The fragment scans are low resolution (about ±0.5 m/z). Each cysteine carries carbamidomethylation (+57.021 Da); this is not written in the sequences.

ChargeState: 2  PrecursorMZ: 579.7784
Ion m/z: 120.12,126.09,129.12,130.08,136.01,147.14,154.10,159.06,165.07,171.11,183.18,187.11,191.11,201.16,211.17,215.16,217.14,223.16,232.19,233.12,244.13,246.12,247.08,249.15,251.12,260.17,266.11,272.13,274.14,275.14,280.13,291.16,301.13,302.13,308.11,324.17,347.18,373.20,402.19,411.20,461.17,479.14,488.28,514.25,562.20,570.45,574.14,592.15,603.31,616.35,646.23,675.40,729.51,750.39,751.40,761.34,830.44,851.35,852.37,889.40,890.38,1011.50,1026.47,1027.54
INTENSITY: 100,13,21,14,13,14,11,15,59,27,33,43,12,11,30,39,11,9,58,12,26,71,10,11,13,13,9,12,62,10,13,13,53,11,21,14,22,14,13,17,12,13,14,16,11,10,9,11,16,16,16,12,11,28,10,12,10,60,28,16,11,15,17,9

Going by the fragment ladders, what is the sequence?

Precursor m/z = 579.7784, charge = 2+, neutral mass = 1157.542 Da.

From a start of water plus a proton (19.018), the y ions read from the C-terminal end:
y1 147.14: +128.12 = K/Q
y2 260.17: +113.03 = L/I
y3 373.20: +113.03 = L/I
y4 488.28: +115.08 = D
y5 603.31: +115.03 = D
y6 750.39: +147.08 = F
y7 851.35: +100.96 = T
y8 1011.50: +160.15 = C(+57.02)
MH+ minus the last y ion: 147.05 = F

Answer: the peptide is FCTFDDLLK, with calculated mass 1157.543 Da. Telling L from I or K from Q takes more than these masses.

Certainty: secure
Peak labels: 129.12 is y1-H2O; 147.14 is y1; 260.17 is y2; 280.13 is a2; 308.11 is b2; 373.20 is y3; 488.28 is y4; 603.31 is y5; 750.39 is y6; 751.40 is y6 isotope; 851.35 is y7; 852.37 is y7 isotope; 1011.50 is y8